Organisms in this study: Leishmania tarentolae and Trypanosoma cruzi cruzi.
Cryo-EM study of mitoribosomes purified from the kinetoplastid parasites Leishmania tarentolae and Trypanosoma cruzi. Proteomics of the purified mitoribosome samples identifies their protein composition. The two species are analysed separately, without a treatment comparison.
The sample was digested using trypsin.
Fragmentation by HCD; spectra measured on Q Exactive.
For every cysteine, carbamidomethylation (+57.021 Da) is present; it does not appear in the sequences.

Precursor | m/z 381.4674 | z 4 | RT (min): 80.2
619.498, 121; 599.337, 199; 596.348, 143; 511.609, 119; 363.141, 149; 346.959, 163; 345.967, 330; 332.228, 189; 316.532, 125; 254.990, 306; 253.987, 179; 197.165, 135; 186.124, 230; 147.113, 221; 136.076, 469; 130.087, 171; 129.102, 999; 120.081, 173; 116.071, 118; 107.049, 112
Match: KLLDELQSTYGKK
Chance of being right: 90%
PTMs: none
Molecular formula: C68H115N17O22
Calculated mass: 1521.8403 Da
Cleavages seen: 4 of 12
Protein: DUF4460 domain-containing protein (LtaPh_2619800, A0A640KJ79)
Observed mass: 1521.840 Da
Order not fixed by the main ion series: K1-E5, L6-S8, T9-Y10, G11-K12
Ions assigned: 129.102 y(1)-18; 130.087 y(1)-17; 136.076 immonium Y; 147.113 y(1); 332.228 y(3); 596.348 y(5); 599.337 b(5)